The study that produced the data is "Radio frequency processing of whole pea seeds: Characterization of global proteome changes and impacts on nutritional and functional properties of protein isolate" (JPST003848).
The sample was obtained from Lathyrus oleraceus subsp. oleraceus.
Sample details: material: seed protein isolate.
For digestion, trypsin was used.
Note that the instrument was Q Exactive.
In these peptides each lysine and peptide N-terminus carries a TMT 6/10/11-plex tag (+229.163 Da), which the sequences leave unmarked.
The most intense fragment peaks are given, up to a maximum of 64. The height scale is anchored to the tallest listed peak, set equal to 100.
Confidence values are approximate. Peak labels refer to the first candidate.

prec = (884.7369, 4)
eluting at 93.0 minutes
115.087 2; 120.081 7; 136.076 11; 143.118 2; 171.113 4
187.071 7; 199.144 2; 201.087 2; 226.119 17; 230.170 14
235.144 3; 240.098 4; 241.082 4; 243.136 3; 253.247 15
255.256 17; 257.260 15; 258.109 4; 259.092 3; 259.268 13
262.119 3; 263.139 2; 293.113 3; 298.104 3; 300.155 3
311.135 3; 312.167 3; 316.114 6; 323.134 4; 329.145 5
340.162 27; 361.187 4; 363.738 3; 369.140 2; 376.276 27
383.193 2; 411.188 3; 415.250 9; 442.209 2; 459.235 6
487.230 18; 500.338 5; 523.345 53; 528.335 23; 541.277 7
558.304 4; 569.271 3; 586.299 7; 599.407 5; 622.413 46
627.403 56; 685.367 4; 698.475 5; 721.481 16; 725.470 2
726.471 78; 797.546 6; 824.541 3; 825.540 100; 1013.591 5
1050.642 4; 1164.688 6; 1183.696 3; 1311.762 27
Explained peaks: 376.276 y1 +K | 523.345 y2 +F | 622.413 y3 +V | 721.481 y4 +V | 1013.591 y6 +EY | 1183.696 y8 +GL | 415.250 b2 +GQ | 528.335 b3 +L | 627.403 b4 +V | 726.471 b5 +V | 825.540 b6 +V | 1050.642 b8 +PQ | 1164.688 b9 +N | 1311.762 b10 +F | 500.338 a3 | 599.407 a4 | 698.475 a5 | 797.546 a6 | 143.118 int VA-28 | 171.113 int VA | 187.071 int GE | 199.144 int VV | 201.087 int AE | 226.119 int PQ | 235.144 int YV-28 | 240.098 int EQ-18 | 241.082 int EE-18 | 243.136 int LE | 258.109 int EQ | 259.092 int EE | 262.119 int NF | 263.139 int YV | 293.113 int EY | 298.104 int GEE-18 | 300.155 int VAE | 311.135 int AEQ-18 | 316.114 int GEE | 329.145 int AEQ | 340.162 int PQN | 361.187 int NFV | 487.230 int PQNF | 586.299 int PQNFV | 685.367 int PQNFVV | 120.081 imm F | 136.076 imm Y | 230.170 tag ion
Putative IDs: {"GQLVVVPQNFVVAEQAGEEEGLEYVVFK": "99%"}
Formula: C157[13C]8H257N35[15N]2O48
Precursor mass error: +4.8 ppm
Intensity explained: 86%
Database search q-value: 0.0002
Residues the ladder does not order: G1-Q2, P7-Q8, V11-E20, G21-L22, E23-Y24